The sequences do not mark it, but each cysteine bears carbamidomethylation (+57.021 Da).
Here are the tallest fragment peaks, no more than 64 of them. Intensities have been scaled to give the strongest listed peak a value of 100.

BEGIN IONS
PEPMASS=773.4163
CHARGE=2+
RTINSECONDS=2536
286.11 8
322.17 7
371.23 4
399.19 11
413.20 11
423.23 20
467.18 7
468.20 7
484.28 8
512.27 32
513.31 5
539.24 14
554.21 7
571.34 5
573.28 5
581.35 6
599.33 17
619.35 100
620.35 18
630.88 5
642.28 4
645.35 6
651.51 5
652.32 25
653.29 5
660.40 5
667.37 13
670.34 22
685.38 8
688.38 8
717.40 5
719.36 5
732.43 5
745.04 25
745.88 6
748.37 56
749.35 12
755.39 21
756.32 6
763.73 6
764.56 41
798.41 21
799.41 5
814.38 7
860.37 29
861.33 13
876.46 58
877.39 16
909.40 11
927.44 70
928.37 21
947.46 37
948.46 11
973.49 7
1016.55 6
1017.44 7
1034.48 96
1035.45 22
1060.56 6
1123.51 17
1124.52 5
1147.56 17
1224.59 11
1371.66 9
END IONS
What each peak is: 322.17 -> y2 +FR | 423.23 -> y3 +T | 619.35 -> y5 +PV | 748.37 -> y6 +E | 876.46 -> y7 +Q | 947.46 -> y8 +A | 1034.48 -> y9 +S | 1147.56 -> y10 +L | 630.88 -> y11 2+ +L | 688.38 -> y12 2+ +D | 286.11 -> b3 +AVD | 399.19 -> b4 +L | 512.27 -> b5 +L | 599.33 -> b6 +S | 670.34 -> b7 +A | 798.41 -> b8 +Q | 927.44 -> b9 +E | 1123.51 -> b11 +PV | 1224.59 -> b12 +T | 1371.66 -> b13 +F | 1016.55 -> y9-H2O | 1017.44 -> y9-NH3 | 581.35 -> b6-H2O | 652.32 -> b7-H2O | 909.40 -> b9-H2O | 371.23 -> a4 | 484.28 -> a5 | 571.34 -> a6 | 642.28 -> a7 | 764.56 -> prec-H2O 2+ | 513.31 -> b5 M+1 | 620.35 -> y5 M+1 | 653.29 -> b7-H2O M+1 | 749.35 -> y6 M+1 | 799.41 -> b8 M+1 | 877.39 -> y7 M+1 | 928.37 -> b9 M+1 | 948.46 -> y8 M+1 | 1035.45 -> y9 M+1 | 1124.52 -> b11 M+1
Candidates, best first: {"AVDLLSAQEPVTFR": "almost certain, 99%"}
Molecular formula: C69H112N18O22 | Mass error: -1.2 ppm | Explained intensity: 79% | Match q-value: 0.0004 | Order taken from the database: A1-V2, P10-V11

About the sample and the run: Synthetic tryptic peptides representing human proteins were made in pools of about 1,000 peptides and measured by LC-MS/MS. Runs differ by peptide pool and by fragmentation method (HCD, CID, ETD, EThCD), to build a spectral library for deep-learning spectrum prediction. Experimental condition: run type: standard; material: synthetic tryptic peptide pool. Fragmentation by CID; spectra measured on Orbitrap Fusion ETD. The fragment scans are low resolution (about ±0.5 m/z). Sample: chemically synthesised peptides.